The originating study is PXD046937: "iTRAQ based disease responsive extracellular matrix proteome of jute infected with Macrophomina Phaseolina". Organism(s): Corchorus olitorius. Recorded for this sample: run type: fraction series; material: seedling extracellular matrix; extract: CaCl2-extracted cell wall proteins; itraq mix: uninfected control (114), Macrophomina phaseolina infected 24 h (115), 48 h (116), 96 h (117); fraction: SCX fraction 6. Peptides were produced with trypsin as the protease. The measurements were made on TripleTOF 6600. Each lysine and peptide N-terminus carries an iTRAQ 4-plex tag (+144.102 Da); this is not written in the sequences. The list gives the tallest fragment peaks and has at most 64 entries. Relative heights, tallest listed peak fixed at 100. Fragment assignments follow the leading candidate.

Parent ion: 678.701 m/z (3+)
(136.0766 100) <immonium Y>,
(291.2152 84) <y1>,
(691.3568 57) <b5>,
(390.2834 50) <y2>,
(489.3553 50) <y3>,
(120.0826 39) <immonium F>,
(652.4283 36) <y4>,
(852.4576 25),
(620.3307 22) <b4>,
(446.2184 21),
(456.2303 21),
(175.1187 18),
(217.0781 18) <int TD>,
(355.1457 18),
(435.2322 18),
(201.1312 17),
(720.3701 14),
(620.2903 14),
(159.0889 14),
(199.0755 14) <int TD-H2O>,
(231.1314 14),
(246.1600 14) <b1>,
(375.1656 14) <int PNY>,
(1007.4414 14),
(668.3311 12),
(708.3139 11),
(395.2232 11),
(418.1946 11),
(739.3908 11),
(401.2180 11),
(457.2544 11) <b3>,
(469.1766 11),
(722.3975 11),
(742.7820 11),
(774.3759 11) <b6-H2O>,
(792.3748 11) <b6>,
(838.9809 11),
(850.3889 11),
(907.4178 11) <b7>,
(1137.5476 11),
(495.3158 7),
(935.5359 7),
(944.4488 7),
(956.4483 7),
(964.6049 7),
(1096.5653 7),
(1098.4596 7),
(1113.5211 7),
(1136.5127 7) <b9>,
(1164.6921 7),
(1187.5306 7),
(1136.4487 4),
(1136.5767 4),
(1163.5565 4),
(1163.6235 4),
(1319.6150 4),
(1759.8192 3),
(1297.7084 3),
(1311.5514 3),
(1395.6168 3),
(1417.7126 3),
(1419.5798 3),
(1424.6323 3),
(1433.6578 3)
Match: TPNYATDTQVFYVVK, probability 0.99
Modified residues: only the fixed ones
Chemical formula: C89[13C]6H144N20[15N]2O27
Calculated monoisotopic mass: 2033.0713 Da
Explained intensity: 55%
Backbone bonds with an ion: 11 of 14
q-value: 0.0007
Neutral mass: 2033.081 Da